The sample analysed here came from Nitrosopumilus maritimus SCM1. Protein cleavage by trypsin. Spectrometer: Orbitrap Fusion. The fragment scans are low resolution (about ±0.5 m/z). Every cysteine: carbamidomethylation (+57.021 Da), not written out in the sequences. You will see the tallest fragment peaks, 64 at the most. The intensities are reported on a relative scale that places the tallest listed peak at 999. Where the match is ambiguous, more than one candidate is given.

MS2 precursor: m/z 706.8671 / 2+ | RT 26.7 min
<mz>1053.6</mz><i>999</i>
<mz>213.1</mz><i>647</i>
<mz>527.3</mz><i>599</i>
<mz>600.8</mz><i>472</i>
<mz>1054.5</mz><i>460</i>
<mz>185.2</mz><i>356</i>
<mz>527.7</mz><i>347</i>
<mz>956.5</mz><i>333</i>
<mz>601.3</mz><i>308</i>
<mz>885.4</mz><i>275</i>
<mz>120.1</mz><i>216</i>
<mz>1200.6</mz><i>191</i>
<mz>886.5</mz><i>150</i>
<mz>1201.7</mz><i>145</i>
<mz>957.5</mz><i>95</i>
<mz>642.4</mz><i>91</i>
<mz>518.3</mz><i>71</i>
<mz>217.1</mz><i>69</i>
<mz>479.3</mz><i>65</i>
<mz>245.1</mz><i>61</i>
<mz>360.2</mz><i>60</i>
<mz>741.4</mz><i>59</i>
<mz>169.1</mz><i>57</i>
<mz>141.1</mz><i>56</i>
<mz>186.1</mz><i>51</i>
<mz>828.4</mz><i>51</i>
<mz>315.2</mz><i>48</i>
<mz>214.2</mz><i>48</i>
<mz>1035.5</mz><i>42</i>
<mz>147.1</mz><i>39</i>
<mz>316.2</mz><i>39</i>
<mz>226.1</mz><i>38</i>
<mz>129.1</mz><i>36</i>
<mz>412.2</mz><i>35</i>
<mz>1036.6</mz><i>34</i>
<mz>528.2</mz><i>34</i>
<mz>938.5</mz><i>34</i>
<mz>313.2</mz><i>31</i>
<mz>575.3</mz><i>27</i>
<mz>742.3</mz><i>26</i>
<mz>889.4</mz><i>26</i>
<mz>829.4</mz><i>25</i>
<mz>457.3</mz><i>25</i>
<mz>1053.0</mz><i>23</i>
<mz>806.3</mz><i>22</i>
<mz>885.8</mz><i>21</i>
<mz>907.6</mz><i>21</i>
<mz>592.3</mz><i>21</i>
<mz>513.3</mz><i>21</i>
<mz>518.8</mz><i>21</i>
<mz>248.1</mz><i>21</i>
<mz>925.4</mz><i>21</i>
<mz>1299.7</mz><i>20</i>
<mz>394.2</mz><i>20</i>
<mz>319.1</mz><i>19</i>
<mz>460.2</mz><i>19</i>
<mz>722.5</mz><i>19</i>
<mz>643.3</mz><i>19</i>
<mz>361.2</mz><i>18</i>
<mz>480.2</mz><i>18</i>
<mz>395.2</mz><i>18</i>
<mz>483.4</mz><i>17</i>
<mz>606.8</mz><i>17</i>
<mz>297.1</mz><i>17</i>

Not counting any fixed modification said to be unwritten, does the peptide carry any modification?
No, none to report.

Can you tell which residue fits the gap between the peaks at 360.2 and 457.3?
Here the gap is 97.1, a match for proline (P) with its residue mass of 97.1.

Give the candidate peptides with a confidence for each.
IVFPAGSVYCATK [0.99]

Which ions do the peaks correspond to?
147.1 y1; 248.1 y2; 479.3 y4; 642.4 y5; 741.4 y6; 828.4 y7; 885.4 y8; 956.5 y9; 1053.6 y10; 527.3 y10^2; 1200.6 y11; 600.8 y11^2; 1299.7 y12; 213.1 b2; 360.2 b3; 457.3 b4; 129.1 y1-H2O; 938.5 y9-H2O; 1035.5 y10-H2O; 185.2 a2; 120.1 immonium F; 361.2 b3 isotope; 480.2 y4 isotope; 643.3 y5 isotope; 742.3 y6 isotope; 829.4 y7 isotope; 957.5 y9 isotope; 1054.5 y10 isotope; 1201.7 y11 isotope